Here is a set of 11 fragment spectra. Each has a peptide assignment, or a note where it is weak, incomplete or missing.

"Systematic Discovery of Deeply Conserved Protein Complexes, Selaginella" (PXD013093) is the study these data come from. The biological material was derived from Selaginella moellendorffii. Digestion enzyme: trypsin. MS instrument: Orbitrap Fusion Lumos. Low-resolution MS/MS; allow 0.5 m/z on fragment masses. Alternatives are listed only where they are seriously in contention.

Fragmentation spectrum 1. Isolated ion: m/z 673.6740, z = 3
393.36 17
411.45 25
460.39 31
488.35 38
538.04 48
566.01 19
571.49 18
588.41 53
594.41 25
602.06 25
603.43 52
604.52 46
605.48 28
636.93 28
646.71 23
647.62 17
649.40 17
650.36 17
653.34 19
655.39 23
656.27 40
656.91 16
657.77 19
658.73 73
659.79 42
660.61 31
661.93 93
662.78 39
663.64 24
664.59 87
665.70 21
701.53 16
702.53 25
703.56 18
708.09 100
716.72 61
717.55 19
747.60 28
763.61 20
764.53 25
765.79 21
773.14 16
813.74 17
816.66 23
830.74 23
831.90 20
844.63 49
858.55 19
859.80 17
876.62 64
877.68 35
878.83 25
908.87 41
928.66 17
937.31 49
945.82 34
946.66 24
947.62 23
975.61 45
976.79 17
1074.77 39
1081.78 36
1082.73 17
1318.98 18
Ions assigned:
ion	m/z
y4	460.39
y5 +Q	588.41
y6 +L	701.53
y7 +E	830.74
y11(2+)	636.93
b7	747.60
b8 +E	876.62
b9 +V	975.61
b9(2+)	488.35
b10 +V	1074.77
b10(2+)	538.04
b13(2+) +DEL	716.72
b15(2+) +QQ	844.63
b16(2+) +Q	908.87
b17(2+) +G	937.31
y5-NH3	571.49
b8-H2O	858.55
y8 or y17(2+)	945.82
b8 M+1	877.68
b9 M+1	976.79
Best candidate: QTM[Oxidation]ASLVEVVDELQQQGK (90%)

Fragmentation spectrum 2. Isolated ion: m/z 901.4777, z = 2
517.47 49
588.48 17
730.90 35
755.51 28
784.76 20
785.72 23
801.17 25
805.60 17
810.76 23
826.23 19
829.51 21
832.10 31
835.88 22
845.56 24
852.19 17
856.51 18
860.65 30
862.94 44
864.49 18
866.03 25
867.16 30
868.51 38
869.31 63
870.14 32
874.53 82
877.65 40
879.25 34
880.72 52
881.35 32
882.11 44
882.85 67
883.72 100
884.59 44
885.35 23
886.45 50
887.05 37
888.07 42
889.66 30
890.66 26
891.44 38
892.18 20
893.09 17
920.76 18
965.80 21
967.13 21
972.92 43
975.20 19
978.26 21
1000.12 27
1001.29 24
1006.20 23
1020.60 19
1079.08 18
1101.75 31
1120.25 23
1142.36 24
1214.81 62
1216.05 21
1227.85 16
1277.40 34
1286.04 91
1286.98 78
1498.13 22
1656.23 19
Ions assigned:
ion	m/z
y5	517.47
y6 +A	588.48
y9 +YTL	965.80
y13(2+)	730.90
b9	1101.75
b10 +L	1214.81
b11 +A	1286.04
b13 +PD	1498.13
b15 +AS	1656.23
b11 M+1	1286.98
Best candidate: LVERPQNYTLAPDASK (99%)

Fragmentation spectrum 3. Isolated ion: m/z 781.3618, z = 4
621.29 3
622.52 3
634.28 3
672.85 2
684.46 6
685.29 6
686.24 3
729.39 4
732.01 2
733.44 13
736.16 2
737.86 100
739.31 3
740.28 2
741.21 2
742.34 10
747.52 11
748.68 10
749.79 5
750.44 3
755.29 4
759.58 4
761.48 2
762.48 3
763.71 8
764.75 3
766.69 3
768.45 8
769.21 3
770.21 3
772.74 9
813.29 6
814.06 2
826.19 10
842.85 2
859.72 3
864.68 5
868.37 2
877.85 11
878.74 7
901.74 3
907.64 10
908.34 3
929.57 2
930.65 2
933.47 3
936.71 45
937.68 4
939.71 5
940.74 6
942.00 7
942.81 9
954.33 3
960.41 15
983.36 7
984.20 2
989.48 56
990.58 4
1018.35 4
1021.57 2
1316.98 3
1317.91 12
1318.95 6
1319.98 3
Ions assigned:
ion	m/z
y6	755.29
y15(2+)	877.85
y16(2+) +E	942.00
y19(3+) +ENV	742.34
y21(3+) +IH	826.19
b8	761.48
b24(2+)	1317.91
a8	733.44
Best candidate: ASSASEDIHENVEEEQTNVAVQHEVSQR (90%)

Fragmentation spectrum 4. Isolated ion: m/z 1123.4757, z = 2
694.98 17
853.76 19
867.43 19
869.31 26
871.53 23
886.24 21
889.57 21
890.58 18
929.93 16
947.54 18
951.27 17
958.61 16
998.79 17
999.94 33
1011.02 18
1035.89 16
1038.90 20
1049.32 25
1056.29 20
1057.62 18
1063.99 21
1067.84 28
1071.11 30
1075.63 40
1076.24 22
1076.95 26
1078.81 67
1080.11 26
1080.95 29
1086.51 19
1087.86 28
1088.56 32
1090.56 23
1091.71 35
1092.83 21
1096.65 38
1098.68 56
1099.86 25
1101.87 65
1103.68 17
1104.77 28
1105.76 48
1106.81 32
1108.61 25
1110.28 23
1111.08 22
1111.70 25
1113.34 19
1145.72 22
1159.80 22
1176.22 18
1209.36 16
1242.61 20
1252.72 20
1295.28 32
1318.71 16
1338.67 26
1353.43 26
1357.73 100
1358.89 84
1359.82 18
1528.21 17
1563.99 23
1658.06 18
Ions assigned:
ion	m/z
y7	867.43
y9 +YD	1145.72
y11 +PD	1357.73
y19(2+)	1080.11
b9	889.57
y11 M+1	1358.89
Best candidate: SGFSPNPSDPDYDHFSSFSR (90%)

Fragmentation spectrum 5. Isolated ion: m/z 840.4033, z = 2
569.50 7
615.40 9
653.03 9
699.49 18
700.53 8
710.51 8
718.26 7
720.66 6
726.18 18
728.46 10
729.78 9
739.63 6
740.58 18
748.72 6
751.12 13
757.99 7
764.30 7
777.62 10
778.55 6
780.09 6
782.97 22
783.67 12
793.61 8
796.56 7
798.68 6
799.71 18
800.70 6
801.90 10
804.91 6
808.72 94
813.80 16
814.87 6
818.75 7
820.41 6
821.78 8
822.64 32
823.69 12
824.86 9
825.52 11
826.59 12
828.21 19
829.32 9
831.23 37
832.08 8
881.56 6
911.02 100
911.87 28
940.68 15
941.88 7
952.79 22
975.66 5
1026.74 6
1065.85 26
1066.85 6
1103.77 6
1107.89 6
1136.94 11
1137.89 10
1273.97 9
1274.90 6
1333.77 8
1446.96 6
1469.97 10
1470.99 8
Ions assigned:
ion	m/z
y6	740.58
y8 +IV	952.79
y9 +L	1065.85
y10 +A	1136.94
y11 +H	1273.97
y13(2+) +GM[Oxidation]	739.63
b6	615.40
b7 +L	728.46
b9 +IV	940.68
b10 +Y	1103.77
b12 +DD	1333.77
b13 +L	1446.96
y7-NH3	822.64
b7-H2O	710.51
precursor-H2O(2+)	831.23
b9 M+1	941.88
y9 M+1	1066.85
y11 M+1	1274.90
Best candidate: DSGM[Oxidation]HALIVYDDLSK (99%)

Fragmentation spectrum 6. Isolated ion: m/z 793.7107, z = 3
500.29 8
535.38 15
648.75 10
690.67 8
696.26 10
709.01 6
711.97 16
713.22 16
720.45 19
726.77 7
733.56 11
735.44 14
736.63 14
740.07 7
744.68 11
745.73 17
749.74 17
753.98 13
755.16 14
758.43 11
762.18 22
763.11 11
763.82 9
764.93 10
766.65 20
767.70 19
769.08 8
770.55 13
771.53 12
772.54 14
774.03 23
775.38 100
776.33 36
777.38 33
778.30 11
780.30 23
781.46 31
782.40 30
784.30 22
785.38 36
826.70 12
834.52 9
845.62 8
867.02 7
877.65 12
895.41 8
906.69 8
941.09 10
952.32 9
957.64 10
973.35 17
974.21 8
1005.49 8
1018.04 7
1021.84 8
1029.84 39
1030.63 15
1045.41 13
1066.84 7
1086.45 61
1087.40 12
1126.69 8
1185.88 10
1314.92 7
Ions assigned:
ion	m/z
y7	713.22
y18(2+)	973.35
y19(2+) +I	1029.84
y20(2+) +L	1086.45
b13(2+)	711.97
b19(2+)	1045.41
y7-NH3	696.26
Best candidate: AHLIANHDGHQEVMLGYSDSGK (90%)

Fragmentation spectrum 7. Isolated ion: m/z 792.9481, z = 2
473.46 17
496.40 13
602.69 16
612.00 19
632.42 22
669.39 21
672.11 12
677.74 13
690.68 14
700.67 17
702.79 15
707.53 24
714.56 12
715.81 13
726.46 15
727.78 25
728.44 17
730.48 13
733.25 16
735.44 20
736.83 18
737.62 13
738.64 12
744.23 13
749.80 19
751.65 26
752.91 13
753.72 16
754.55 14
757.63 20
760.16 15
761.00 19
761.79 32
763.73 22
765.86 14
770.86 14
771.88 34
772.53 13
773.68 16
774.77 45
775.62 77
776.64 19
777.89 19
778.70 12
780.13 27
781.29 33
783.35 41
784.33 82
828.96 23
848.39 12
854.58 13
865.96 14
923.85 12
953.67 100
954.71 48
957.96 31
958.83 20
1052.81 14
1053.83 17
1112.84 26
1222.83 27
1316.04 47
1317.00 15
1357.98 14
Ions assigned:
ion	m/z
y5	473.46
y6 +E	602.69
y7 +L	715.81
y8 +L	828.96
y9 +E	957.96
y12 +PNF	1316.04
y13(2+) +R	736.83
b6	757.63
b9 +LLE	1112.84
precursor-H2O(2+)	784.33
y9 M+1	958.83
y12 M+1	1317.00
Best candidate: LRPNFELLELGAGR (95%)

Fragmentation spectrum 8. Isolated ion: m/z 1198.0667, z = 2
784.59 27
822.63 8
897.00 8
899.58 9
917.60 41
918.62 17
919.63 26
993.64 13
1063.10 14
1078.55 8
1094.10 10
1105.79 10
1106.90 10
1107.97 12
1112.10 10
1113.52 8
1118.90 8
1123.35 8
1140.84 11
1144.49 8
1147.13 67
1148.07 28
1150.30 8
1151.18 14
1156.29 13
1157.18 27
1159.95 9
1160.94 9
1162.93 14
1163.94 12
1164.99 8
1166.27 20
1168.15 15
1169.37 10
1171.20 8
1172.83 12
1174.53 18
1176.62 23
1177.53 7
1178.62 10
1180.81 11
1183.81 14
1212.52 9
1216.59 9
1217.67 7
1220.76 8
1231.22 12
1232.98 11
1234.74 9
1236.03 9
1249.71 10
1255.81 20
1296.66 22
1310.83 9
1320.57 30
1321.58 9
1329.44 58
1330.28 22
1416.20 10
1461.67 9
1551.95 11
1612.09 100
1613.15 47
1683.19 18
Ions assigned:
ion	m/z
y10	993.64
y13 +PAA	1232.98
y17	1612.09
y18 +A	1683.19
y26(2+)	1162.93
b10	784.59
y17 M+1	1613.15
Best candidate: AAQGGGEAAAPPANPAANEGAGFEAAK (60%)

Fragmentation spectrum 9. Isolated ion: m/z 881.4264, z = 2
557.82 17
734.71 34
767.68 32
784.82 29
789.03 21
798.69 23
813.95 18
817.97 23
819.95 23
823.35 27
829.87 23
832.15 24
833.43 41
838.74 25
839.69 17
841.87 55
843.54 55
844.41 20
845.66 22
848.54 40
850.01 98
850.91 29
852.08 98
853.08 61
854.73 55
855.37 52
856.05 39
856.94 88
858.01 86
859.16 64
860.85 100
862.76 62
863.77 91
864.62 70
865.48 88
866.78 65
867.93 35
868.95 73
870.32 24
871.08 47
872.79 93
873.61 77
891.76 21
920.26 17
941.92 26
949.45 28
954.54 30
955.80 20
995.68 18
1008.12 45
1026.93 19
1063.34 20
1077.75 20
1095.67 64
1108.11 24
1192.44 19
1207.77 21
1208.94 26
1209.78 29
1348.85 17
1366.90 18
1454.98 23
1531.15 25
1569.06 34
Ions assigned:
ion	m/z
y8	866.78
y12	1366.90
b11	1207.77
precursor-H2O(2+)	872.79
y8 M+1	867.93
Best candidate: HGNSENEQVVLSAYSK (90%)

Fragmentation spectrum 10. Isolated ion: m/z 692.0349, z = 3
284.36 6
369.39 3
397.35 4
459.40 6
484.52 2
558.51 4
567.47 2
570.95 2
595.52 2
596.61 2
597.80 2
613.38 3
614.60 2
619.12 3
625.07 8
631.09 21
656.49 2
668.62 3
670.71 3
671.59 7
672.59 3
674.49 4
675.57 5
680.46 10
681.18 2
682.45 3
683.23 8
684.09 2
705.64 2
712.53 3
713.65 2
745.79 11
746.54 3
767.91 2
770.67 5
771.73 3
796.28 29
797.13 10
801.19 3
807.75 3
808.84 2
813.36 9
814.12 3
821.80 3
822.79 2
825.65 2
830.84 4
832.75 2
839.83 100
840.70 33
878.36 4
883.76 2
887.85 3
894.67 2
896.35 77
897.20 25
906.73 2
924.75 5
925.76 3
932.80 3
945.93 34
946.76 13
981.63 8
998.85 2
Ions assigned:
ion	m/z
y13(2+)	745.79
y14(2+) +T	796.28
y16(2+) +IS	896.35
y17(2+) +V	945.93
b3 +LAV	284.36
b7-H2O	682.45
y17(3+) or y11-NH3(2+)	631.09
b16(2+) or y15(2+)	839.83
Best candidate: LAVISTDPFM[Oxidation]ESVSAIHIK (90%)

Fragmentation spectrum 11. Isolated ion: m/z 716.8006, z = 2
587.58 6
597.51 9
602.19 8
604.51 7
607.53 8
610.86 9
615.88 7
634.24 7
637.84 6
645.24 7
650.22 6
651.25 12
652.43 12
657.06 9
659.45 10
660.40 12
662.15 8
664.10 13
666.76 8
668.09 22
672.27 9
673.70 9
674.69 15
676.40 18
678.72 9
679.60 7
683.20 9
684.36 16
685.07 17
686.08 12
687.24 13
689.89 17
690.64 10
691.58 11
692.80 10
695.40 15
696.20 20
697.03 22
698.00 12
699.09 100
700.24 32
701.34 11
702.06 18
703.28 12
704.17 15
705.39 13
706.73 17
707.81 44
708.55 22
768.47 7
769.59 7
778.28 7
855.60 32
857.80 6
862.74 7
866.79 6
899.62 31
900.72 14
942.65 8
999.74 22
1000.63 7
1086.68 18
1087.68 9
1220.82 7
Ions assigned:
ion	m/z
y6	768.47
y7 +S	855.60
y8 +S	942.65
y9 +G	999.74
y10 +S	1086.68
y11(2+) +S	587.58
y12(2+) +G	615.88
precursor-H2O(2+)	707.81
y9 M+1	1000.63
y10 M+1	1087.68
Best candidate: MAGSSGSSNNFM[Oxidation]AR (99%)